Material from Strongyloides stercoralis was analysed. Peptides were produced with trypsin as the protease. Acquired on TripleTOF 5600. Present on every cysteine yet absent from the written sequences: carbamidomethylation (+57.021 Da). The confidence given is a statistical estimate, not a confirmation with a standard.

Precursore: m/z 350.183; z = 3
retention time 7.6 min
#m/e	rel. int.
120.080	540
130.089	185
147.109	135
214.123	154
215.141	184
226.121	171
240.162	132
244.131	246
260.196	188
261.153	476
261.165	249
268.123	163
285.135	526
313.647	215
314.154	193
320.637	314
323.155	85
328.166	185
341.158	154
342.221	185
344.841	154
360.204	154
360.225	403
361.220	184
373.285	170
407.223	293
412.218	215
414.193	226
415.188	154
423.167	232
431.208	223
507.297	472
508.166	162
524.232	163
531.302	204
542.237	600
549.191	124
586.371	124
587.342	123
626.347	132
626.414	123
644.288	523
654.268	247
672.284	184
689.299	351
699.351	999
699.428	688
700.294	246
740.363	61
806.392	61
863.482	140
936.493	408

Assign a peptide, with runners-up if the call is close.
FHEQFVNK (0.95)

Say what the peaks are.
Imm-F	120.08
y2-NH3	244.13
y2	261.15
b2	285.14
y3	360.23
y4	507.30
b4-H2O	524.23
b4	542.24
b5-NH3	672.28
b5	689.30

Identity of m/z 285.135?
The peak at m/z 285.135 is the ion b2, which here means the first 2 residues (FH), charge 1+.